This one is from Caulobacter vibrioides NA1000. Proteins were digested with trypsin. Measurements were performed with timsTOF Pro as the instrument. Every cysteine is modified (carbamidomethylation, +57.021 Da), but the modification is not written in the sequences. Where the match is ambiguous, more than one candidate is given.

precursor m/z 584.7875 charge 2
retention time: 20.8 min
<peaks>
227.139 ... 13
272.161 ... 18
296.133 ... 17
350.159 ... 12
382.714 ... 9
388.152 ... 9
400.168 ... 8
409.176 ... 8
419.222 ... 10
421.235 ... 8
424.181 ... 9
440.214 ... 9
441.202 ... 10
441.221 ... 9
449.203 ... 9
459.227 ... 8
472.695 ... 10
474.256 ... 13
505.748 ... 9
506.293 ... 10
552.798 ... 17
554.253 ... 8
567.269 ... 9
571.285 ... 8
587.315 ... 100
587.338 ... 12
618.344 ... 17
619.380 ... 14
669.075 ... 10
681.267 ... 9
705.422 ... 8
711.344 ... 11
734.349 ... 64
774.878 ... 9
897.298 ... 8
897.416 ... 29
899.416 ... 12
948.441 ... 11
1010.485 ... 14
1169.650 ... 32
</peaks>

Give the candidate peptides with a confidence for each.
{"SALYM(ox)PASNAK": "almost certain, 99%"}

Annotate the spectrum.
mz,ion
419.222,y4
587.315,y6
734.349,y7
897.416,y8
449.203,y8++
1010.485,y9
505.748,y9++
272.161,b3
440.214,y8-H2O++

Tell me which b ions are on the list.
b3.

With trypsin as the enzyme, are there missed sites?
There are none.

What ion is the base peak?
Assignment for m/z 587.315: y6, i.e. the last 6 residues (PASNAK), charge 1+.